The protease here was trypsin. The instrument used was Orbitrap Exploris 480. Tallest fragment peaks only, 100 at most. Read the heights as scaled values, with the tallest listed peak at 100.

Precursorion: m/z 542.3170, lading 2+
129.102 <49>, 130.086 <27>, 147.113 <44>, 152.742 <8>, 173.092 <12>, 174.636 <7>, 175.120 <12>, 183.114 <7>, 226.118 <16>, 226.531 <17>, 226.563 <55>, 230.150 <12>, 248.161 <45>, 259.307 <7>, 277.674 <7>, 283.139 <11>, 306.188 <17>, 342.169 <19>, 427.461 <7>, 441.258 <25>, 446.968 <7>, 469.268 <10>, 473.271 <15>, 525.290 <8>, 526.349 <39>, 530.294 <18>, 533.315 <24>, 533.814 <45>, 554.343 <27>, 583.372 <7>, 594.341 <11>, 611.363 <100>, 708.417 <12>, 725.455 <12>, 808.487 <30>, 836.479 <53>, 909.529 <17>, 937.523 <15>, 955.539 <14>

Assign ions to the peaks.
{"147.113": "y1 +K", "248.161": "y2 +T", "473.271": "y4 +PQ", "530.294": "y5 +G", "441.258": "b4", "554.343": "b5 +I", "277.674": "b5++", "611.363": "b6 +G", "306.188": "b6++", "708.417": "b7 +P", "836.479": "b8 +Q", "937.523": "b9 +T", "469.268": "b9++", "129.102": "y1-H2O", "130.086": "y1-NH3", "230.150": "y2-H2O", "594.341": "b6-NH3", "526.349": "a5", "583.372": "a6", "909.529": "a9", "533.315": "p-H2O++", "226.118": "internal PQ", "283.139": "internal GPQ"}

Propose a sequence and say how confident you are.
RVANIGPQTK
ID confidence: high
Next best: none

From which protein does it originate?
beta-galactosidase (DAEQUDRAFT_785541, A0A165QID5, Daedalea quercina), residues 961 to 970 (shared; other genes: 1).

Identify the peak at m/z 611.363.
The peak at m/z 611.363 is the ion b6, which here means the first 6 residues (RVANIG), charge 1+.